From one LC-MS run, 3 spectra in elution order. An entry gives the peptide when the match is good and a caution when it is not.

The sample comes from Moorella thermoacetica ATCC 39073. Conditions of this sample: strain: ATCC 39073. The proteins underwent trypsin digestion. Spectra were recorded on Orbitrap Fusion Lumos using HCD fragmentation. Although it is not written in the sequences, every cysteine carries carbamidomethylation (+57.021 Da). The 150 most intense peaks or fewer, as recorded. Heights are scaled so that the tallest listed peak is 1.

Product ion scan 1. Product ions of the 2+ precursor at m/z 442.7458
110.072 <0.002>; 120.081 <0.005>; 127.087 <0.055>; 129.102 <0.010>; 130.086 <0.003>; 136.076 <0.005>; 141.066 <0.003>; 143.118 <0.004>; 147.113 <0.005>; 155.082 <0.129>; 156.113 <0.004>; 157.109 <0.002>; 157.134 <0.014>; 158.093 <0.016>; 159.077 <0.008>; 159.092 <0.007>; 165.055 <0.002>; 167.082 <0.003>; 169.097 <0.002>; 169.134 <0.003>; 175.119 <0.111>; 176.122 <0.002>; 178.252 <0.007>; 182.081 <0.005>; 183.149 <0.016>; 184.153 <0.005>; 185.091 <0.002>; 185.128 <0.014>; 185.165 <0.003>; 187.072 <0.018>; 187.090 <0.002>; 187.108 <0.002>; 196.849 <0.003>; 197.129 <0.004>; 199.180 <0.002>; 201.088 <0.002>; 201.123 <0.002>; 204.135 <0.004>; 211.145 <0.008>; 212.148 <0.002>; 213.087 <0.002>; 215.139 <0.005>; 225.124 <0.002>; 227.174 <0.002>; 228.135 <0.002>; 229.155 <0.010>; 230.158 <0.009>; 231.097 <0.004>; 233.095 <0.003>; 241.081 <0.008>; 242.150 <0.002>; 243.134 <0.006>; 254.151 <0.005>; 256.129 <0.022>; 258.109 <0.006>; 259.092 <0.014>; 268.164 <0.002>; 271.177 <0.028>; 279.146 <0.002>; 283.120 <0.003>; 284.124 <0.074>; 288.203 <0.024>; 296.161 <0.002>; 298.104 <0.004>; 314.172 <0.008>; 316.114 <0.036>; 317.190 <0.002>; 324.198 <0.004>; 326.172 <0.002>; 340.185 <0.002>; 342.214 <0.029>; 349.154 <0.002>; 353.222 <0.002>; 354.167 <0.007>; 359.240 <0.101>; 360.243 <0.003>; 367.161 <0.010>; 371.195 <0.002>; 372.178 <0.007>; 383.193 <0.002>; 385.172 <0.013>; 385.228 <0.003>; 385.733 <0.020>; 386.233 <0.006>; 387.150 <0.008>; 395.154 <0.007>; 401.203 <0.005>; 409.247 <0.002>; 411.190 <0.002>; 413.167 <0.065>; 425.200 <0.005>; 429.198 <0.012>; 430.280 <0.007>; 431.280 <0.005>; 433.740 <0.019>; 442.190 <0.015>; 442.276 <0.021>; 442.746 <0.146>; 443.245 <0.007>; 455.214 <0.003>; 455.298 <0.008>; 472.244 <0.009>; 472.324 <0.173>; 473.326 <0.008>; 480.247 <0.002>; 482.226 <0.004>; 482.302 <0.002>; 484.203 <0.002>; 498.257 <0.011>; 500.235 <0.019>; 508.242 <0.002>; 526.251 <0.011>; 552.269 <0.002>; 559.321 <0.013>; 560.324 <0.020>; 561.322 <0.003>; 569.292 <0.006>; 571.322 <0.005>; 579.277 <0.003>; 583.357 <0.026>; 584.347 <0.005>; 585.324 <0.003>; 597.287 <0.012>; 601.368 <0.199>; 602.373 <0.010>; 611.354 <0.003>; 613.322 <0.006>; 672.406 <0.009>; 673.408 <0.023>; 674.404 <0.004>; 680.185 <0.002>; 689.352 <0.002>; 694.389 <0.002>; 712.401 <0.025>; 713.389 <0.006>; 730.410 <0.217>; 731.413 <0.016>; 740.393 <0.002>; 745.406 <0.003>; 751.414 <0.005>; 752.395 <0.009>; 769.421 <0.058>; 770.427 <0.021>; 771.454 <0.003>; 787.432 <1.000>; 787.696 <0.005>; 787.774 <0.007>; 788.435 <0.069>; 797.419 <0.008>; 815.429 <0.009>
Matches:
1. PGEEIAIR [99%]
Elemental formula: C38H65N11O13; Bond coverage: 7 of 7; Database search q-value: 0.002; Neutral mass: 883.477 Da; Residues the ladder does not order: none
Labelled peaks:
mz,ion
175.119,y1
288.203,y2
359.240,y3
472.324,y4
601.368,y5
730.410,y6
787.432,y7
155.082,b2
284.124,b3
413.167,b4
526.251,b5
597.287,b6
157.109,y1-H2O
158.093,y1-NH3
271.177,y2-NH3
342.214,y3-NH3
455.298,y4-NH3
583.357,y5-H2O
712.401,y6-H2O
713.389,y6-NH3
769.421,y7-H2O
395.154,b4-H2O
508.242,b5-H2O
579.277,b6-H2O
127.087,a2
256.129,a3
385.172,a4
498.257,a5
569.292,a6
433.740,prec-H2O²⁺
442.746,prec²⁺
157.134,int IA-CO
159.077,int GE-CO
185.128,int IA
187.072,int GE
215.139,int EI-CO
225.124,int EI-H2O
231.097,int EE-CO
241.081,int EE-H2O
243.134,int EI
259.092,int EE
296.161,int EIA-H2O
298.104,int GEE-H2O
314.172,int EIA
316.114,int GEE
354.167,int EEI-H2O
372.178,int EEI
429.198,int GEEI
176.122,y1 M+1
360.243,y3 M+1
443.245,prec²⁺ M+1
473.326,y4 M+1
602.373,y5 M+1
731.413,y6 M+1
770.427,y7-H2O M+1
788.435,y7 M+1

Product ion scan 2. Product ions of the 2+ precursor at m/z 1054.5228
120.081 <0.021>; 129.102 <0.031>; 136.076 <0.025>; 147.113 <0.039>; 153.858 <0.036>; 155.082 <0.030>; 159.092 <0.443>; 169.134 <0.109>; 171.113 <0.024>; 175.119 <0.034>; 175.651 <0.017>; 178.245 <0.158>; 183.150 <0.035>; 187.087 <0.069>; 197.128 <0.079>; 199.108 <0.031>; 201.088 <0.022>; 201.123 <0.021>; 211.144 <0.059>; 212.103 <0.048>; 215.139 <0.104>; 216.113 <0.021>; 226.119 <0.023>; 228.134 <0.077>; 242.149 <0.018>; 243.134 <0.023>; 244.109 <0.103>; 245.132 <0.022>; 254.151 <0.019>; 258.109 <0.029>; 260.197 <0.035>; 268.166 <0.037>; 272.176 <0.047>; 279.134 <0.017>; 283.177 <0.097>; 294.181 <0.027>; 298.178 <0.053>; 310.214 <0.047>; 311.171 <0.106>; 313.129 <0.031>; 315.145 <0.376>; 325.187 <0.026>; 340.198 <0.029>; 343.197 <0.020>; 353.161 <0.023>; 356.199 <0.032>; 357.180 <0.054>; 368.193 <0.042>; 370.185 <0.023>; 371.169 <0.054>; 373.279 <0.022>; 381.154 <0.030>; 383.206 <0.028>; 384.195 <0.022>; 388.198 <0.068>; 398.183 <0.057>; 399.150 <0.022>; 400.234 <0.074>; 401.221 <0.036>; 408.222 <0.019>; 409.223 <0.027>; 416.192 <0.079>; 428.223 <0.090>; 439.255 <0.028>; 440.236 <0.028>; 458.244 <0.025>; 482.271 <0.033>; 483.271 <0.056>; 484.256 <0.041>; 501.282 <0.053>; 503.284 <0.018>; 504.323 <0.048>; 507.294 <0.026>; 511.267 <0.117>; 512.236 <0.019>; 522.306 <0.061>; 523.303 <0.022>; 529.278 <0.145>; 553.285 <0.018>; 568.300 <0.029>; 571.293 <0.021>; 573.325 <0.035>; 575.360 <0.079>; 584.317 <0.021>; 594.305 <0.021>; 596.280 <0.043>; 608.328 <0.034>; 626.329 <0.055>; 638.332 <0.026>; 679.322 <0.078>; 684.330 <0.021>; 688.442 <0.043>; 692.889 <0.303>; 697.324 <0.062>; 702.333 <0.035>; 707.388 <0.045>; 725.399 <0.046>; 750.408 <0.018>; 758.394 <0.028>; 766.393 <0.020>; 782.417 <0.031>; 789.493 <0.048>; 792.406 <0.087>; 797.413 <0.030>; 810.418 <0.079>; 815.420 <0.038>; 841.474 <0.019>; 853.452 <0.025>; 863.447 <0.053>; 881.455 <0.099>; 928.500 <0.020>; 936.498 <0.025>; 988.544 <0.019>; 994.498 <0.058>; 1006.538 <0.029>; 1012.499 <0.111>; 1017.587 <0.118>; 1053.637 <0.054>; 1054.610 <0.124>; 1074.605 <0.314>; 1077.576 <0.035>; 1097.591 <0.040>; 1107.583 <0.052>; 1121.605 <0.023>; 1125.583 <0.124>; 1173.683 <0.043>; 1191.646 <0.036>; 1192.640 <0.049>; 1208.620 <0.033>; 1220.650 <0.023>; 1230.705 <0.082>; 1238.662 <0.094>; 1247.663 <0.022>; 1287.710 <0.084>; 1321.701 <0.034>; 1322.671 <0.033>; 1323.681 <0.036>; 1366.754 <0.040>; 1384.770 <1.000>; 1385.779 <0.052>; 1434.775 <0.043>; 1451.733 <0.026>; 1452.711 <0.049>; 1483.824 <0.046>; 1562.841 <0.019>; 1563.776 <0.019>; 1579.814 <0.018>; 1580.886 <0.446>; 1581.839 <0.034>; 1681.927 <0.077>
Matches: not identified
Neutral mass: 2107.031 Da

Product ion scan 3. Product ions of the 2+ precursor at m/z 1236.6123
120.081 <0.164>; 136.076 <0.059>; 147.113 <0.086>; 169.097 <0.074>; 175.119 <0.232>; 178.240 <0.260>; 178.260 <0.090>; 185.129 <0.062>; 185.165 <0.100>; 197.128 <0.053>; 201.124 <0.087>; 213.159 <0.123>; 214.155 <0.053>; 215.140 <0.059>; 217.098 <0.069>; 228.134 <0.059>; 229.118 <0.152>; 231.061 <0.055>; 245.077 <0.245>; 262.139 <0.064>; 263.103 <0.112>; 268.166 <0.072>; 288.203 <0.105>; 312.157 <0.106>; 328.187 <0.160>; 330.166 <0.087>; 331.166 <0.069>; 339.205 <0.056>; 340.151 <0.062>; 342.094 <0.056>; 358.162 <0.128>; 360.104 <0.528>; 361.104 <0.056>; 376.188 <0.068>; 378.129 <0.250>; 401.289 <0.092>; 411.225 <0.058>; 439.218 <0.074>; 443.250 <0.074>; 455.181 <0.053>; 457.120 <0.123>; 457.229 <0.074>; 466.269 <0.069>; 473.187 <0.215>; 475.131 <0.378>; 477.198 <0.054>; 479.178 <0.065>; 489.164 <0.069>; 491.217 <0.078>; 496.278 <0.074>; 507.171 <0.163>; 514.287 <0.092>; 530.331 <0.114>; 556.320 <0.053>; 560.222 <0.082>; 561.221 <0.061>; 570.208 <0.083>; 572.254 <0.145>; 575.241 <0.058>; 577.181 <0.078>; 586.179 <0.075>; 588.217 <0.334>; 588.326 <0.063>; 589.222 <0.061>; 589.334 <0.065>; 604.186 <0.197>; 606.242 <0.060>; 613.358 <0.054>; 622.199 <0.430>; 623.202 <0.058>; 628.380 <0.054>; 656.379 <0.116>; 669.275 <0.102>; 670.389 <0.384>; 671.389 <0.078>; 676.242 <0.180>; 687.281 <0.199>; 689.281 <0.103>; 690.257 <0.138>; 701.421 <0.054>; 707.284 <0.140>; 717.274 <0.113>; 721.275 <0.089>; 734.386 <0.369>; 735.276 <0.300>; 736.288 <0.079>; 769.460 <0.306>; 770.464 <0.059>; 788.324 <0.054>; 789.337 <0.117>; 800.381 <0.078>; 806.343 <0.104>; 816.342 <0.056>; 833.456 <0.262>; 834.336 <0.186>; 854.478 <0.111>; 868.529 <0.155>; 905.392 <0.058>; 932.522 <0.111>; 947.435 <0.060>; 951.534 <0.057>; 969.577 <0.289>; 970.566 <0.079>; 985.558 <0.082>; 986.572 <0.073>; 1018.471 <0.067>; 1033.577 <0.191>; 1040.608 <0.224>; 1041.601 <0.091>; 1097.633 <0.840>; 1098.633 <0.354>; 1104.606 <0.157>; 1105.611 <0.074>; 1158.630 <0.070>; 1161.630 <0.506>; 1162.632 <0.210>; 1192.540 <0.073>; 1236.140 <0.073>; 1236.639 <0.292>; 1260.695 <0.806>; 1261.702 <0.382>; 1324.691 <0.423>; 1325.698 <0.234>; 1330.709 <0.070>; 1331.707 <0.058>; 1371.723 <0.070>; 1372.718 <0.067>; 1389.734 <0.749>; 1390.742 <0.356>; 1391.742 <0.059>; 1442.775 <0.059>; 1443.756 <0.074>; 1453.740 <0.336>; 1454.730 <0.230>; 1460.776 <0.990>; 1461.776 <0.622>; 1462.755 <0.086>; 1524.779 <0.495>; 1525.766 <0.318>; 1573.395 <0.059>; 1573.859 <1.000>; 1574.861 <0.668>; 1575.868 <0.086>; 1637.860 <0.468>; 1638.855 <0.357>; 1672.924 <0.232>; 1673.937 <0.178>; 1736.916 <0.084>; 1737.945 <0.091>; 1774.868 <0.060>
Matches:
1. FDDEDLVLAEYGATVVGM[+15.9949]EILR via the M+1 peak [99%]
Elemental formula: C109H171N25O38S; Bond coverage: 19 of 21; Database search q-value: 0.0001; Neutral mass: 2471.210 Da (M+1 peak); Residues the ladder does not order: F1-D2, G17-M18
Labelled peaks:
mz,ion
175.119,y1
288.203,y2
401.289,y3
530.331,y4
734.386,y6
833.456,y7
932.522,y8
1033.577,y9
1104.606,y10
1161.630,y11
1324.691,y12
1453.740,y13
1524.779,y14
1637.860,y15
1736.916,y16
263.103,b2
378.129,b3
507.171,b4
622.199,b5
735.276,b6
947.435,b8
1018.471,b9
670.389,y6-CH4SO
769.460,y7-CH4SO
868.529,y8-CH4SO
969.577,y9-CH4SO
1040.608,y10-CH4SO
1097.633,y11-CH4SO
1260.695,y12-CH4SO
1389.734,y13-CH4SO
1460.776,y14-CH4SO
1573.859,y15-CH4SO
1672.924,y16-CH4SO
489.164,b4-H2O
604.186,b5-H2O
717.274,b6-H2O
816.342,b7-H2O
479.178,a4
707.284,a6
328.187,int DLV
340.151,int EDL-H2O
342.094,int DDE-H2O
358.162,int EDL
360.104,int DDE
457.229,int EDLV
473.187,int DEDL
475.131,int DDED
120.081,Imm-F
136.076,Imm-Y
361.104,int DDE M+1
623.202,b5 M+1
671.389,y6-CH4SO M+1
770.464,y7-CH4SO M+1
1098.633,y11-CH4SO M+1
1105.611,y10 M+1
1162.632,y11 M+1
1261.702,y12-CH4SO M+1
1325.698,y12 M+1
1390.742,y13-CH4SO M+1
1391.742,y13-CH4SO M+2
1461.776,y14-CH4SO M+1
1574.861,y15-CH4SO M+1
1575.868,y15-CH4SO M+2
1638.855,y15 M+1
1673.937,y16-CH4SO M+1